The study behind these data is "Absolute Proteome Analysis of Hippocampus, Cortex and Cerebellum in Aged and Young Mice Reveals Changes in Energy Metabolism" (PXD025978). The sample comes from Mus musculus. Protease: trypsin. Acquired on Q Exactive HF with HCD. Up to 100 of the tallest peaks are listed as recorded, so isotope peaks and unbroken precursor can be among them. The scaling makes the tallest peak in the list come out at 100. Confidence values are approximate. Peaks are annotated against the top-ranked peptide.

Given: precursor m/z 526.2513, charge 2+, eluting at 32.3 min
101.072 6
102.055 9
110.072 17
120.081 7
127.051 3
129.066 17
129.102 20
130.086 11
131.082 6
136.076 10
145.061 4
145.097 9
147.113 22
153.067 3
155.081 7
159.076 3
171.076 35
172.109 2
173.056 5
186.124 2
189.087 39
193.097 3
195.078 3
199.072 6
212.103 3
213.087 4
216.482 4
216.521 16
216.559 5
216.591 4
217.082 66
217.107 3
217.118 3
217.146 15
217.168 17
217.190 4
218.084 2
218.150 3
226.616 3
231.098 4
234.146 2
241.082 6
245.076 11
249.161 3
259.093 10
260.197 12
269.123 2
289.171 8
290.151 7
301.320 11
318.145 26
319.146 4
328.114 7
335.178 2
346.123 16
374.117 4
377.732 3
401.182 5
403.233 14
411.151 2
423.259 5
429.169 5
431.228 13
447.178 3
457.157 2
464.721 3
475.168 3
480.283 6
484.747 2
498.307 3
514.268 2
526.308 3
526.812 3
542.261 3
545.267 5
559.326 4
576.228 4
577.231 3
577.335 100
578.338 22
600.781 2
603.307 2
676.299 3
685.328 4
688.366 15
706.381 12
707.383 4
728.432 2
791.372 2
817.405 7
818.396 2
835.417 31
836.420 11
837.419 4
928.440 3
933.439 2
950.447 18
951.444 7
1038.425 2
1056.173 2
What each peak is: 102.055 -> imm E, 129.102 -> y1-H2O, 130.086 -> y1-NH3, 136.076 -> imm Y, 147.113 -> y1, 155.081 -> internal-PG, 189.087 -> a2, 199.072 -> b2-H2O, 217.082 -> b2, 231.098 -> internal-EE-CO, 241.082 -> internal-EE-H2O, 245.076 -> internal-DE, 259.093 -> internal-EE, 260.197 -> y2, 289.171 -> y5 2+, 318.145 -> internal-PGY, 319.146 -> internal-PGY isotope, 328.114 -> b3-H2O, 346.123 -> b3, 374.117 -> internal-DEE, 423.259 -> y3, 431.228 -> internal-PGYI, 457.157 -> b4-H2O, 475.168 -> b4, 480.283 -> y4, 577.335 -> y5, 578.338 -> y5 isotope, 688.366 -> y6-H2O, 706.381 -> y6, 707.383 -> y6 isotope, 817.405 -> y7-H2O, 818.396 -> y7-NH3, 835.417 -> y7, 836.420 -> y7 isotope, 837.419 -> y7 2nd isotope, 950.447 -> y8, 951.444 -> y8 isotope
Candidates:
1. TDEEPGYIK (prob. 0.99)
Elemental formula: C46H70N10O18
Bond coverage: 8 of 8
Protein: Glutamate receptor ionotropic, NMDA 2B (Grin2b, Q01097)
Precursor neutral mass: 1050.488 Da